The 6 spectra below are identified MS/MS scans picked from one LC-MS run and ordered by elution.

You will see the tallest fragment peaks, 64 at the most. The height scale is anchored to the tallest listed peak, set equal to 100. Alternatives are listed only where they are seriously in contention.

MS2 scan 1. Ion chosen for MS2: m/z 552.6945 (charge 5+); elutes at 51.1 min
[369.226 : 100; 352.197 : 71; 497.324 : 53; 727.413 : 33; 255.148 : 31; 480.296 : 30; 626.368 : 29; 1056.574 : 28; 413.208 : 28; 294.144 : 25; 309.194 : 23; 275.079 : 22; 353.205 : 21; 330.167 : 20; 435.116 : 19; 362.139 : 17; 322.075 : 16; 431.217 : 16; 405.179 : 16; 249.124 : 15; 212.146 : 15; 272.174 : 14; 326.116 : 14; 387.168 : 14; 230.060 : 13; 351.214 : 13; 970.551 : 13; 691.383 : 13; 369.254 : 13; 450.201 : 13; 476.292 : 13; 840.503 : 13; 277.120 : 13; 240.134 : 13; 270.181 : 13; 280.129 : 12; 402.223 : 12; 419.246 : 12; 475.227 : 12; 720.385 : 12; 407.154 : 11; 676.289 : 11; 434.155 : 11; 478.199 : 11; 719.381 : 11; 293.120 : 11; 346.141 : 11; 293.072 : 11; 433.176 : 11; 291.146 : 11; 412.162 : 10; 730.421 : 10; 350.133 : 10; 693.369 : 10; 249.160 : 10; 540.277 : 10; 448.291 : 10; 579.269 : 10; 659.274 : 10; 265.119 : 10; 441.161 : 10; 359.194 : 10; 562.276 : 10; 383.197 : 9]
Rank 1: LGGEYAKLC(cam)C(cam)NPVKLSEITEKPPR
Confidence: good, 90%
Competing matches: n/a
PTMs: carbamidomethylation on C9 and carbamidomethylation on C10
Theoretical neutral mass: 2758.4146 Da
Explained intensity: 49%
Cleavages seen: 8 of 23
Organism: Homo sapiens
Measured neutral mass: 2758.436 Da
Fragment assignments:
mz,ion
272.174,y2
369.226,y3
497.324,y4
249.160,y4 2+
626.368,y5
727.413,y6
840.503,y7
1056.574,y9
719.381,b7
255.148,y2-NH3
351.214,y3-H2O
352.197,y3-NH3
480.296,y4-NH3
691.383,a7
330.167,LSE internal
359.194,TEK internal
402.223,KLC(cam) internal
431.217,SEIT internal
434.155,LC(cam)C(cam) internal
435.116,C(cam)C(cam)N internal
476.292,YAKL internal

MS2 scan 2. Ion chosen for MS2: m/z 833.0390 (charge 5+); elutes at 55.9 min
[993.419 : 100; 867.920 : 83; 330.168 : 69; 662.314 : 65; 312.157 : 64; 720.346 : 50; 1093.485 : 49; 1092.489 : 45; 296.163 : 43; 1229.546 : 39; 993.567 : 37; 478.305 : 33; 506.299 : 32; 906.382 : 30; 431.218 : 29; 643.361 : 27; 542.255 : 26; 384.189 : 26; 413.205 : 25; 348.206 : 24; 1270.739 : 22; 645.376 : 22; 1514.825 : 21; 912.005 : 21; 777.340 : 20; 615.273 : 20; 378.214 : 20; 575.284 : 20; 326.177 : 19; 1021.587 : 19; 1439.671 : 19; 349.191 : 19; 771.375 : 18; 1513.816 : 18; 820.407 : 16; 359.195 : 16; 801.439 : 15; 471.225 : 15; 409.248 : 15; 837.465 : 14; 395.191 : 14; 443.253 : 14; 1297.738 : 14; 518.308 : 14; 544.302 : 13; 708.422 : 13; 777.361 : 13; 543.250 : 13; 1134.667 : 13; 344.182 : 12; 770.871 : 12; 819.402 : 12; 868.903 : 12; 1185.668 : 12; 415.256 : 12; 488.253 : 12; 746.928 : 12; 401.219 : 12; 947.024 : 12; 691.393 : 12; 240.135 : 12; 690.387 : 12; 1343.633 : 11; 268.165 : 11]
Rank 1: LSEITEKPPRTQKELAYLSELPPTPLHVSEDSSSPER
Confidence: good, 90%
Competing matches: n/a
PTMs: none
Theoretical neutral mass: 4160.1277 Da
Explained intensity: 68%
Cleavages seen: 17 of 36
Organism: Homo sapiens
Measured neutral mass: 4160.159 Da
Fragment assignments:
mz,ion
401.219,y3
488.253,y4
575.284,y5
662.314,y6
777.340,y7
906.382,y8
993.419,y9
1092.489,y10
1229.546,y11
615.273,y11 2+
1439.671,y13
720.346,y13 2+
770.871,y14 2+
819.402,y15 2+
867.920,y16 2+
330.168,b3
443.253,b4
544.302,b5
801.439,b7
384.189,y3-NH3
471.225,y4-NH3
312.157,b3-H2O
415.256,a4
296.163,PPT internal
344.182,EIT internal
348.206,PLH internal
359.195,TEK internal
409.248,LPPT internal
431.218,SEIT internal
506.299,PPTPL internal
643.361,PPTPLH internal
645.376,PTPLHV internal
708.422,PPRTQK internal
771.375,y14 2+ isotope
1093.485,y10 isotope

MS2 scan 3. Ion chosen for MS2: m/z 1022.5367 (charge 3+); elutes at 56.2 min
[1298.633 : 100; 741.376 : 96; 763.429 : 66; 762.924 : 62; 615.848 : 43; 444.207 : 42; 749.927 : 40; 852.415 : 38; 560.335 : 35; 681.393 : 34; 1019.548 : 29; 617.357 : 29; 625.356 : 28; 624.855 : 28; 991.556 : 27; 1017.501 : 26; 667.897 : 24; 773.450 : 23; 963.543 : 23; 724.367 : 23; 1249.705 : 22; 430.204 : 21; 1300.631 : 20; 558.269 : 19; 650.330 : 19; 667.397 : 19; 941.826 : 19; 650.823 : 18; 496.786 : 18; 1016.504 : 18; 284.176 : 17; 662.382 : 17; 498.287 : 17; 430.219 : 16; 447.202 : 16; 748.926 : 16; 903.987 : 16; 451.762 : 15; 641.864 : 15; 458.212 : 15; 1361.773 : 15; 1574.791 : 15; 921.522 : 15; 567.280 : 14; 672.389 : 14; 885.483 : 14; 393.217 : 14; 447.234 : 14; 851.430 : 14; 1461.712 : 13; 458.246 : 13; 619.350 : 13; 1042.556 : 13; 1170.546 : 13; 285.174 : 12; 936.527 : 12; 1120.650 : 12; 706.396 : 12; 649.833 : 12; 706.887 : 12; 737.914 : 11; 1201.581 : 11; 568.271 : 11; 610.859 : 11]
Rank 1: KDPRPFFKFAKEIYPGQFQPSLC(cam)HK
Confidence: good, 90%
Competing matches: n/a
PTMs: carbamidomethylation on C23
Theoretical neutral mass: 3064.5746 Da
Explained intensity: 33%
Cleavages seen: 9 of 24
Organism: Homo sapiens
Measured neutral mass: 3064.588 Da
Fragment assignments:
mz,ion
284.176,y2
444.207,y3
741.376,y6
1016.504,y8
1201.581,y10
1298.633,y11
649.833,y11 2+
1461.712,y12
1574.791,y13
852.415,y14 2+
851.430,y7-H2O
724.367,b6-NH3
737.914,b12-NH3 2+
458.212,PSLC(cam) internal
498.287,PRPF internal
558.269,PGQFQ internal
773.450,PRPFFK internal

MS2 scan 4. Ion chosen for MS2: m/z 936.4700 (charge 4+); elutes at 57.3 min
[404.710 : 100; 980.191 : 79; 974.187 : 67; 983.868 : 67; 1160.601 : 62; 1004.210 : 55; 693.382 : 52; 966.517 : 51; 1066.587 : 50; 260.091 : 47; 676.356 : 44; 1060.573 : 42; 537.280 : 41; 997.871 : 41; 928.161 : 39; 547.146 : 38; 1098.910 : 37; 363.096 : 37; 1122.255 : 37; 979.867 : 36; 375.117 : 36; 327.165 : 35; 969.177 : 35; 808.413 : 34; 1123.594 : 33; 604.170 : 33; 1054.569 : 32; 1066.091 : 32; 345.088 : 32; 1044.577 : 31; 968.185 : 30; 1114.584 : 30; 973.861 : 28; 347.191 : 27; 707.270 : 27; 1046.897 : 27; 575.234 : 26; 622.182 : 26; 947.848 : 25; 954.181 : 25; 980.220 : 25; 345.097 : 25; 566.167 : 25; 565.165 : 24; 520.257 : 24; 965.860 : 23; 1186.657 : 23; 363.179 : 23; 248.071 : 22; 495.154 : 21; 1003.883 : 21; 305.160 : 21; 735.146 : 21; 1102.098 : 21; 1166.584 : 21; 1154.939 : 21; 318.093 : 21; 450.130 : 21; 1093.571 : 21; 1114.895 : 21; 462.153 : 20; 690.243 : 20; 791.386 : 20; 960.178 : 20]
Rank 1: C(cam)SDSDGLAPPQHLIRVEGNLRVEYLDDRNTFR
Confidence: good, 90%
Competing matches: n/a
PTMs: carbamidomethylation on C1
Theoretical neutral mass: 3741.8282 Da
Explained intensity: 35%
Cleavages seen: 9 of 31
Organism: Homo sapiens
Measured neutral mass: 3741.851 Da
Fragment assignments:
mz,ion
537.280,y4
693.382,y5
347.191,y5 2+
808.413,y6
404.710,y6 2+
979.867,y24 3+
248.071,b2
363.096,b3
450.130,b4
565.165,b5
622.182,b6
305.160,y2-NH3
520.257,y4-NH3
676.356,y5-NH3
791.386,y6-NH3
345.088,b3-H2O
547.146,b5-H2O
604.170,b6-H2O
260.091,SDG internal
318.093,DSD internal
363.179,PQH internal
375.117,DSDG internal

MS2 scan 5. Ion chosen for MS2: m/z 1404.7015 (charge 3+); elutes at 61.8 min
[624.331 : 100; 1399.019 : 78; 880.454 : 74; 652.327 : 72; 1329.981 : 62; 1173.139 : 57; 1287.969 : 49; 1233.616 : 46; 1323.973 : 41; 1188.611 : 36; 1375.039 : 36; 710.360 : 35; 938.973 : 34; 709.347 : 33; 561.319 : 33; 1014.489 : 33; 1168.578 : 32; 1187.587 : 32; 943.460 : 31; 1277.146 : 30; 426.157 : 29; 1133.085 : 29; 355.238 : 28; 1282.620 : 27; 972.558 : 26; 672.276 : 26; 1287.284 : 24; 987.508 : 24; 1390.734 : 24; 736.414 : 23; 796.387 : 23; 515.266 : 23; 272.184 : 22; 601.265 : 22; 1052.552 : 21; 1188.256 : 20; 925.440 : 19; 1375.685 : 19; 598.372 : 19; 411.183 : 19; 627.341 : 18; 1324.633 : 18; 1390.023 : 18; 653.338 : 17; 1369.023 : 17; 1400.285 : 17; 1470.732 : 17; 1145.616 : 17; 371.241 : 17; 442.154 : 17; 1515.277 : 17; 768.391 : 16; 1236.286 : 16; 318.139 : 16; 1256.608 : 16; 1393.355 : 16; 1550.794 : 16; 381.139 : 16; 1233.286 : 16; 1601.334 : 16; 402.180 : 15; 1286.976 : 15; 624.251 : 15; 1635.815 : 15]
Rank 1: IIQC(cam)HGSFATASC(cam)LIC(cam)KYKVDC(cam)EAVRGDIFNQVVPR
Confidence: good, 90%
Competing matches: n/a
PTMs: carbamidomethylation on C4, carbamidomethylation on C13, carbamidomethylation on C16 and carbamidomethylation on C22
Theoretical neutral mass: 4211.0537 Da
Explained intensity: 45%
Cleavages seen: 14 of 35
Organism: Homo sapiens
Measured neutral mass: 4211.083 Da
Fragment assignments:
mz,ion
371.241,y3
598.372,y5
972.558,y8
880.454,y15 2+
987.508,y17 2+
1133.085,y19 2+
1277.146,y21 2+
355.238,b3
515.266,b4
652.327,b5
709.347,b6
796.387,b7
943.460,b8
1014.489,b9
1188.611,y20-NH3 2+
925.440,b8-H2O
1168.578,b11-H2O
624.331,a5
768.391,a7
1399.019,p-NH3 3+
402.180,IQC(cam) internal
426.157,QC(cam)H internal
442.154,C(cam)HGS internal

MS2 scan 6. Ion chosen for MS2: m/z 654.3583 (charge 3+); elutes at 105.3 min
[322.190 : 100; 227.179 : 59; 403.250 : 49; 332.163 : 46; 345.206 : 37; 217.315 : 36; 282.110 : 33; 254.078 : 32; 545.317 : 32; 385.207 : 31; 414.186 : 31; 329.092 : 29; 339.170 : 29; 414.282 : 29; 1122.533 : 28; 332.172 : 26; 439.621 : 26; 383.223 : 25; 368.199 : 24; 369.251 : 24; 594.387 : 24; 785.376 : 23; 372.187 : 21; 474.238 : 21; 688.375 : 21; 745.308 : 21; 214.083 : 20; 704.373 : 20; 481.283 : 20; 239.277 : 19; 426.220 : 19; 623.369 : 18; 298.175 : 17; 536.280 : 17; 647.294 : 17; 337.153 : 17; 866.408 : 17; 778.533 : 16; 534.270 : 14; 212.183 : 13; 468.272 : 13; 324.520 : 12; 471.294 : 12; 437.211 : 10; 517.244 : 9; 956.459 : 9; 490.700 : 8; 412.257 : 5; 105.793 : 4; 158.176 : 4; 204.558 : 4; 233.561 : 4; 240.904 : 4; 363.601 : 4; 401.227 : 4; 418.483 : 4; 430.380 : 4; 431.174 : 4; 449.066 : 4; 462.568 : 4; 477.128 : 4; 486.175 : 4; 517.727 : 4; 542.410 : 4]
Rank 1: IIVLTGAGVSVSC(cam)GIPDFR
Confidence: good, 90%
Competing matches: n/a
PTMs: carbamidomethylation on C13
Theoretical neutral mass: 1960.0452 Da
Explained intensity: 17%
Cleavages seen: 5 of 18
Organism: Homo sapiens
Measured neutral mass: 1960.053 Da
Fragment assignments:
mz,ion
322.190,y2
437.211,y3
534.270,y4
704.373,y6
227.179,b2
517.244,y4-NH3

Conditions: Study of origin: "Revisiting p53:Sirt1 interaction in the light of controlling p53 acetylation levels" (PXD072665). The origin of the sample is Homo sapiens. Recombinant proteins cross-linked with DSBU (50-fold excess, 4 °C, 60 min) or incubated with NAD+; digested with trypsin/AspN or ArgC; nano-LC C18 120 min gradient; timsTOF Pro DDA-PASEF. Sample conditions: material: recombinant Sirt1; treatment: DSBU cross-linking; extract: AspN and trypsin digest. The proteins were cleaved with trypsin.